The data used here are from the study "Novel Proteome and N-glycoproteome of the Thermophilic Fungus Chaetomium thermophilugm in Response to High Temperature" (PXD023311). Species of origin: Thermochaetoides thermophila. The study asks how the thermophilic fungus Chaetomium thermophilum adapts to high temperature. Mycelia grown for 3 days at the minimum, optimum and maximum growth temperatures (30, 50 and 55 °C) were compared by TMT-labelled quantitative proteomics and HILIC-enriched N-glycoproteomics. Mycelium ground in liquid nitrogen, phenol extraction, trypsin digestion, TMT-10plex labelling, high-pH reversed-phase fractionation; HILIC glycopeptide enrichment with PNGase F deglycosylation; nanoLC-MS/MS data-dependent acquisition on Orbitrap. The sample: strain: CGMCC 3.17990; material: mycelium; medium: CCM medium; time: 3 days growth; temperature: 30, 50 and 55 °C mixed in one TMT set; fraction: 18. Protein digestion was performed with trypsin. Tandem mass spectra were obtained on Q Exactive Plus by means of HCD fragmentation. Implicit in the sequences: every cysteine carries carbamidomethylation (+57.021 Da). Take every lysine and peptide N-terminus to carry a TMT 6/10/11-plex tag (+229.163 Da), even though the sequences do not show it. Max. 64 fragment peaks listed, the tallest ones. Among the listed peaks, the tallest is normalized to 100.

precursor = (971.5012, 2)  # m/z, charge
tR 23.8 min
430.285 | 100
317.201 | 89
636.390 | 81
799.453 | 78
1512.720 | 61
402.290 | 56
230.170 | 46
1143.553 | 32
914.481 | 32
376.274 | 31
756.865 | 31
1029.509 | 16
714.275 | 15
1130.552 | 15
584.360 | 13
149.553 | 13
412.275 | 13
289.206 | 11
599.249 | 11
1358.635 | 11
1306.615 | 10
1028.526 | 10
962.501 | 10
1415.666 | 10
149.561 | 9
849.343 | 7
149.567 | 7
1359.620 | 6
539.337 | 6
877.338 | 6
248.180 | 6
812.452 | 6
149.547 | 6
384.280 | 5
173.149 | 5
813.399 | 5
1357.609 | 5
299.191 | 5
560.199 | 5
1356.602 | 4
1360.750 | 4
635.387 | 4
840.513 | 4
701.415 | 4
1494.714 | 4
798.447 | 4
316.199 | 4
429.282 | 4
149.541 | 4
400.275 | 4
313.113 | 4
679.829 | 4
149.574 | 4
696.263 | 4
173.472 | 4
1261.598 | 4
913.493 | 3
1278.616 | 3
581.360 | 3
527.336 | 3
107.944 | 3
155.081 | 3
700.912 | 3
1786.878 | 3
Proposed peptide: SIPGPMTDDYPYK
Assignment confidence: secure, 99%
Modifications: only the fixed ones; Theoretical neutral mass: 1940.9959 Da; Error: -4.2 ppm; Backbone bonds with an ion: 12 of 12; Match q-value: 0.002; Organism: Chaetomium thermophilum
Peak assignments: int(PG) = 155.081, whole tag = 230.170, a1+ = 289.206, b1+ = 317.201, y1+ = 376.274, a2+ = 402.290, b2-H2O+ = 412.275, b2+ = 430.285, b3+ = 527.336, y2+ = 539.337, int(PMTDD) = 560.199, b4+ = 584.360, int(PGPMTD) = 599.249, y3+ = 636.390, y9++ = 679.829, y11++ = 756.865, y4+ = 799.453, b6+ = 812.452, y12++ = 813.399, b7+ = 913.493, y5+ = 914.481, precursor-H2O++ = 962.501, b8+ = 1028.526, y6+ = 1029.509, y7+ = 1130.552, b9+ = 1143.553, y8+ = 1261.598, a10+ = 1278.616, b10+ = 1306.615, y9+ = 1358.635, y10+ = 1415.666, y11-H2O+ = 1494.714, y11+ = 1512.720